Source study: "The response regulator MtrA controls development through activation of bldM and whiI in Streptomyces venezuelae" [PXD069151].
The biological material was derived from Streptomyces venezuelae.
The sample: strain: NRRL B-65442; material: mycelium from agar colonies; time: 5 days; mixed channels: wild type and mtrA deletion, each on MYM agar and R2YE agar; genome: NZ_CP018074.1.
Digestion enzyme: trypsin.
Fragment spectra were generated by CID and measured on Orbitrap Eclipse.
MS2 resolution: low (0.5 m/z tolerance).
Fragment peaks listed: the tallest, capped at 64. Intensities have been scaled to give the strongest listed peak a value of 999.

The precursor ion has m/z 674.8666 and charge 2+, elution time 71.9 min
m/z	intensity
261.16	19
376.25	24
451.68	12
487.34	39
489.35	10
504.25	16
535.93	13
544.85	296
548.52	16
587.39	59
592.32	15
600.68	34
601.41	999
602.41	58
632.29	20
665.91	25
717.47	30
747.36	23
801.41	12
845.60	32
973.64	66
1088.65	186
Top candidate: (tmtpro)-ALLDQGADIE (prob. 0.99)
Mods: a TMTpro tag on the N-terminus | Error: -1.5 ppm | Share of listed intensity explained: 36% | Protein match: Type I glyceraldehyde-3-phosphate dehydrogenase (gap, A0A5P2AXH1) | Measured neutral mass: 1347.719 Da | Termini: one end was not made by the enzyme
Annotation:
y2: 261.16
b2: 489.35
y5: 504.25
b8^2: 544.85
b3: 602.41
y6: 632.29
p-18^2: 665.91
b4: 717.47
y7: 747.36
b5: 845.60
b8: 1088.65